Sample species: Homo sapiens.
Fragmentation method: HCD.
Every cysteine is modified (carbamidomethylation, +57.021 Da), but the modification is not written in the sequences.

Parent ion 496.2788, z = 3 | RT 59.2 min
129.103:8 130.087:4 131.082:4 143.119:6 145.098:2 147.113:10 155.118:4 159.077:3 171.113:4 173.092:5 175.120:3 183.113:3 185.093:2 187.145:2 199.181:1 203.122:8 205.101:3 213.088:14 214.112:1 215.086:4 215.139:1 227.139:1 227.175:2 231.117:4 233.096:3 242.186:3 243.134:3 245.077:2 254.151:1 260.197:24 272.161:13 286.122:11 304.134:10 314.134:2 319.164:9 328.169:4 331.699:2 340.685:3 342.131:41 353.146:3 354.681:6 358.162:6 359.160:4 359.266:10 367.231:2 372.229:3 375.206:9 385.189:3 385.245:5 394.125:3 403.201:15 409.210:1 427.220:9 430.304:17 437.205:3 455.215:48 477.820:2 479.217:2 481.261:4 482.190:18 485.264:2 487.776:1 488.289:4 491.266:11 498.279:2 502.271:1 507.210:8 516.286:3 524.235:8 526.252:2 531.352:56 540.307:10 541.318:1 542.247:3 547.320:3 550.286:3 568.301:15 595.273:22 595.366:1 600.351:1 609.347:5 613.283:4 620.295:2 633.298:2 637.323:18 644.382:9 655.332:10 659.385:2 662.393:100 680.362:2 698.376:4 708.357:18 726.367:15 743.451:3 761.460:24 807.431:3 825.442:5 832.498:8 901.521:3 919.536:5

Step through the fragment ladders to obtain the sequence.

A neutral mass of 1485.815 Da follows from the precursor at m/z 496.2788 with charge 3+.

y ions in order from the C-terminus, measured from water plus a proton (19.018):
y1 147.113: +128.095 = K
y2 260.197: +113.084 = L/I
y3 359.266: +99.069 = V
y4 430.304: +71.038 = A
y5 531.352: +101.048 = T
y6 662.393: +131.041 = M
y7 761.460: +99.067 = V
y8 832.498: +71.038 = A
y9 919.536: +87.038 = S
The gap from the last y ion to the whole peptide (MH+) is 567.29, which corresponds to an open gap

From a start of one proton (1.007), the b ions read from the N-terminal end:
b2 213.088: +212.081 = tentatively D + P, order unknown
b3 342.131: +129.043 = E
b4 455.215: +113.084 = L/I
b5 568.301: +113.086 = L/I
b6 655.332: +87.031 = S
b7 726.367: +71.035 = A
b8 825.442: +99.075 = V

Sequence with mass gaps: [212.081]ELLSAVMTAVLK. Leu and Ile weigh the same, so both are written L.

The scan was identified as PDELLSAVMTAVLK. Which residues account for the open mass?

- PD: calculated 212.080, observed 212.081
Peptide mass: 1485.811 Da (calculated).

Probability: 99%
Explained peaks:
- 662.393: y6+
- 531.352: y5+
- 455.215: b4+
- 342.131: b3+
- 761.460: y7+
- 260.197: y2+
- 637.323: b6-H2O+
- 708.357: b7-H2O+
- 430.304: y4+
- 403.201: internal-AVMT
- 568.301: b5+
- 726.367: b7+
- 213.088: b2+
- 272.161: internal-LSA
- 286.122: internal-MTA-H2O
- 655.332: b6+
- 359.266: y3+
- 540.307: a5+
- 147.113: y1+
- 304.134: internal-MTA
- 427.220: a4+
- 644.382: y6-H2O+
- 203.122: internal-VM-CO
- 832.498: y8+
- 129.103: y1-H2O+
- 358.162: internal-DEL
- 143.119: internal-AV-CO
- 919.536: y9+
- 825.442: b8+
- 173.092: internal-TA
- 385.245: internal-LLSA
- 171.113: internal-AV
- 215.086: internal-MT-H2O
- 130.087: y1-NH3+
- 131.082: internal-SA-CO
- 698.376: a7+
- 231.117: internal-VM
- 242.186: y2-H2O+
- 243.134: internal-EL
- 159.077: internal-SA
- 743.451: y7-H2O+
- 205.101: internal-MT-CO
- 372.229: y7-H2O++
- 233.096: internal-MT
- 550.286: b5-H2O+
- 901.521: y9-H2O+
- 437.205: b4-H2O+
- 807.431: b8-H2O+
- 245.077: internal-DE
- 185.093: a2+
- 314.134: a3+
- 331.699: y6++
- 145.098: internal-TA-CO
- 227.175: internal-LL
- 199.181: internal-LL-CO
- 215.139: internal-EL-CO
- 254.151: internal-LSA-H2O